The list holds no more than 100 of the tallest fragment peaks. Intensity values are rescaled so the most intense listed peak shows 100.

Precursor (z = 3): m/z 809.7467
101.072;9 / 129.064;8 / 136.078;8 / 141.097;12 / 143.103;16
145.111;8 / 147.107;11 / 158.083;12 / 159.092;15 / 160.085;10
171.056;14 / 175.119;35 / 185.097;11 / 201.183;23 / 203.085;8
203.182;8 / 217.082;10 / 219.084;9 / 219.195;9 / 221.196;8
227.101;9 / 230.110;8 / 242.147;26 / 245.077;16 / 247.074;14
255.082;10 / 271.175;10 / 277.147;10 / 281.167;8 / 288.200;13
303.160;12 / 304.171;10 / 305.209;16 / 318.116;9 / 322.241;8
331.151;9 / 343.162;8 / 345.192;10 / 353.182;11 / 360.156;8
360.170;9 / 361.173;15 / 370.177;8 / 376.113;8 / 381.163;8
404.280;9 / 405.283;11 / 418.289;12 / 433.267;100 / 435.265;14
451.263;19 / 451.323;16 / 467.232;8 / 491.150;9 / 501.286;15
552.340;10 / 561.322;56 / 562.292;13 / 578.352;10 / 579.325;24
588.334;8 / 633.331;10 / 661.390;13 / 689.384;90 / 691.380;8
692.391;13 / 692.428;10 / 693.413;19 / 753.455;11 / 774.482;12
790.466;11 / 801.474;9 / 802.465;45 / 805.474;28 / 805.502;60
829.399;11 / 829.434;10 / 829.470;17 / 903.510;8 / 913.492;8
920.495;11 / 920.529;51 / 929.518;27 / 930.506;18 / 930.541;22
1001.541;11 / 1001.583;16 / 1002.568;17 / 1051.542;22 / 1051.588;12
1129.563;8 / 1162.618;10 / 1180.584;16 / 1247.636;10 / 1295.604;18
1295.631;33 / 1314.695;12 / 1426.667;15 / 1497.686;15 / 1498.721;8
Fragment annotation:
175.119	y1 +R
288.200	y2 +I
451.263	y3 +Y
579.325	y4 +Q
805.502	y6 +IL
920.529	y7 +D
1051.542	y8 +M
1180.584	y9 +E
1295.631	y10 +D
1426.667	y11 +M
1497.686	y12 +A
433.267	b1 +[iTRAQ8plex]-Q
561.322	b2 +Q
689.384	b3 +Q
802.465	b4 +I
930.541	b5 +Q
1001.583	b6 +A
1247.636	b8 +MD
271.175	y2-NH3
562.292	y4-NH3
903.510	y7-NH3
913.492	b5-NH3
405.283	a1
661.390	a3
203.085	int. AM
217.082	int. DE-CO
242.147	int. QI
245.077	int. DE
247.074	int. MD
360.156	int. MDI
376.113	int. MDE
136.078	Imm-Y
305.209	whole tag
Sequences that fit:
  [iTRAQ8plex]-QQQIQAMDEMDILQYIR: 99%
Elemental formula: C97[13C]7H171N28[15N]O33S2; Precursor mass error: -2.4 ppm; Matched intensity: 51%; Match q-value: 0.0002; Organism: Mus musculus; Neutral mass: 2426.218 Da; Residues the ladder does not order: none

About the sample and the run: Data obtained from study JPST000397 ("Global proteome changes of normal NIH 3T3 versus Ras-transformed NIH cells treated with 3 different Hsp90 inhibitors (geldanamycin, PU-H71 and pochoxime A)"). Organism: Mus musculus. Sample details: material: cultured fibroblast cells; time: 24 h treatment; medium: DMEM with 10% fetal bovine serum; mixed in run: normal NIH-3T3 and Ras-transformed NIH-3T3 cells treated with vehicle (DMSO), geldanamycin, PU-H71 or pochoxime A. Proteins were cut into peptides with trypsin. The instrument in this experiment was TripleTOF 5600.